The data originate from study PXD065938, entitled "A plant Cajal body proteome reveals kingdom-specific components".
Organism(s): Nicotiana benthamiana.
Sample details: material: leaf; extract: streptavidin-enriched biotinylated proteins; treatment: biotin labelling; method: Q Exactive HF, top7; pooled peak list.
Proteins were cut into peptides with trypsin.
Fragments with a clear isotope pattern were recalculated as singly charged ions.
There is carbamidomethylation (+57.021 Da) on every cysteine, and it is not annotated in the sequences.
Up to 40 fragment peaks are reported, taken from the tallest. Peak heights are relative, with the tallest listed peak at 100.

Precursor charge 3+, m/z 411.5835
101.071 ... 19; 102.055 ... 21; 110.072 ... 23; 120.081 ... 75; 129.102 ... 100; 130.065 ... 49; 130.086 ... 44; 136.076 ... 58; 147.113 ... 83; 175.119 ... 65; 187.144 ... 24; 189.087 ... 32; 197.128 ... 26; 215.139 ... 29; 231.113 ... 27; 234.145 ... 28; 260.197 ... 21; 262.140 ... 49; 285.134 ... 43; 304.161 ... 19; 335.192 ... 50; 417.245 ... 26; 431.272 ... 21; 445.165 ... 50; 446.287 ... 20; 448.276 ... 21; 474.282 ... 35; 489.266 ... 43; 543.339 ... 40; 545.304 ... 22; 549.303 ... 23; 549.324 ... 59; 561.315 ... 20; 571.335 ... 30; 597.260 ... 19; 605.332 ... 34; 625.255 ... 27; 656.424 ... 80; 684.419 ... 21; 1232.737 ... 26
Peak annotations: 147.11 = y1 +K | 234.15 = y2 +S | 335.19 = y3 +T | 448.28 = y4 +I | 549.32 = y5 +T | 474.28 = b3 +(+26)-RKY | 571.34 = b4 +P | 684.42 = b5 +L | 129.10 = y1-H2O | 130.09 = y1-NH3 | 446.29 = a3 | 543.34 = a4 | 656.42 = a5 | 1232.74 = p | 136.08 = imm Y
Possible identities:
  (+26)-RKYPLTITSK - tentative, 55%
Precursor neutral mass: 1231.729 Da